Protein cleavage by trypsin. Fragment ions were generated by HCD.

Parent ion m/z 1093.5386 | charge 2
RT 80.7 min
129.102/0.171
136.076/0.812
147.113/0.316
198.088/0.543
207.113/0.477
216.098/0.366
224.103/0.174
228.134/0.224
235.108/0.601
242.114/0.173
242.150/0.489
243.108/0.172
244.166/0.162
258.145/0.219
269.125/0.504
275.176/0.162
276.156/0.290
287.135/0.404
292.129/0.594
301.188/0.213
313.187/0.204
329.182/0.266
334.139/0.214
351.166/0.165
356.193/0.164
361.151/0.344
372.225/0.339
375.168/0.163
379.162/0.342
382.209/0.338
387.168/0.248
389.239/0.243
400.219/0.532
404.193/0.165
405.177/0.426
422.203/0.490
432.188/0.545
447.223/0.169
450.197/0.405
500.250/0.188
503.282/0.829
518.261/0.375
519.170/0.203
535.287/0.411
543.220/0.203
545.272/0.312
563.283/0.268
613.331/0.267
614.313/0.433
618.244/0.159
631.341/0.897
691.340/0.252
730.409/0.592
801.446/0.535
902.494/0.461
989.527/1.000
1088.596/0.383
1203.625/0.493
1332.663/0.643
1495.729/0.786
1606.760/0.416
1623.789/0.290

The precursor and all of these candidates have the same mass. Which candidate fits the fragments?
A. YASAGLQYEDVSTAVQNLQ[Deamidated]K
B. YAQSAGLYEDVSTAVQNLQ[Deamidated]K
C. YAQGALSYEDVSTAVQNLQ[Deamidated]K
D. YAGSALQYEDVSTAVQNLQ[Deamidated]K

Pick D, YAGSALQYEDVSTAVQNLQ[Deamidated]K.

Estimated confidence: firm
Peak identities: 129.102 y1-H2O, 136.076 immonium Y, 147.113 y1, 198.088 int. AGS-H2O, 207.113 a2, 216.098 int. AGS, 228.134 int. VQ, 235.108 b2, 242.150 int. LQ, 243.108 int. QN, 258.145 y2-H2O, 276.156 y2, 287.135 int. AGSA, 292.129 b3, 313.187 int. ALQ, 329.182 int. GSAL, 351.166 a4, 356.193 int. QNL, 361.151 b4-H2O, 379.162 b4, 389.239 y3, 400.219 int. SALQ, 422.203 a5, 432.188 b5-H2O, 450.197 b5, 503.282 y4, 535.287 a6, 545.272 b6-H2O, 563.283 b6, 614.313 y5-NH3, 631.341 y5, 691.340 b7, 730.409 y6, 801.446 y7, 902.494 y8, 989.527 y9, 1088.596 y10, 1203.625 y11, 1332.663 y12, 1495.729 y13, 1606.760 y14-NH3, 1623.789 y14